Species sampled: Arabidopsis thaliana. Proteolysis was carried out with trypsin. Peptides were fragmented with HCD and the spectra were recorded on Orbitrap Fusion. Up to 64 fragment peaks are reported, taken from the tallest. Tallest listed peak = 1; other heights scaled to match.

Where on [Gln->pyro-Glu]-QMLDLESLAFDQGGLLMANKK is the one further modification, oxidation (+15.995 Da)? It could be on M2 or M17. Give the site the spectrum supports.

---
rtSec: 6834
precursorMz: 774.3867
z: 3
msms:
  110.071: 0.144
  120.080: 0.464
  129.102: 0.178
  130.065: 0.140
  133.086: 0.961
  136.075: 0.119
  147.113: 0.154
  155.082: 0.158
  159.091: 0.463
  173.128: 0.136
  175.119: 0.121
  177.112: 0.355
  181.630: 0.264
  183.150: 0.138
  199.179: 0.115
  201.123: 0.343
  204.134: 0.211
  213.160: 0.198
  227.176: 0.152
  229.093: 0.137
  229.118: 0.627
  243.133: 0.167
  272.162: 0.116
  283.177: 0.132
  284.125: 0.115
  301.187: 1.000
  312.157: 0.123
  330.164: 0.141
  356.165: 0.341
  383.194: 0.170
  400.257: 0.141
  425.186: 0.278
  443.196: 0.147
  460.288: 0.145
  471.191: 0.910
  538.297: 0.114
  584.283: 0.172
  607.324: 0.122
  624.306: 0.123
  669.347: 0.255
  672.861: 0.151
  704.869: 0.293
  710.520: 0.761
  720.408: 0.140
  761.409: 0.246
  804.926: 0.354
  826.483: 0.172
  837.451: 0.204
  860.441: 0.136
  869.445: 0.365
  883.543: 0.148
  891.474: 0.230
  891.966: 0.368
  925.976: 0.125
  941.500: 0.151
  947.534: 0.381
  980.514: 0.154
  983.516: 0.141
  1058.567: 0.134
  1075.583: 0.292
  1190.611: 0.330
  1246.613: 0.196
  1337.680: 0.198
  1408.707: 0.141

The site of modification is M17; the peptide is [Gln->pyro-Glu]-QMLDLESLAFDQGGLLM[Oxidation]ANKK. Fits M17, not M2: b4 at 471.191, y16²⁺ at 869.445 and y9 at 947.534.

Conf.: 99%
Fragment annotation:
mz,ion
120.080,F immonium
129.102,y1-H2O
147.113,y1
272.162,internal SLA
312.157,internal LES-H2O
330.164,internal LES
356.165,b3
443.196,a4
460.288,y4
471.191,b4
538.297,y10²⁺
584.283,b5
607.324,y5
669.347,y12²⁺
704.869,y13²⁺
720.408,y6
761.409,y14²⁺
804.926,y15²⁺
837.451,y16-CH4SO²⁺
860.441,y16-H2O²⁺
869.445,y16²⁺
925.976,y17²⁺
947.534,y9
983.516,y18²⁺
1058.567,y10-NH3
1075.583,y10
1190.611,y11
1337.680,y12
1408.707,y13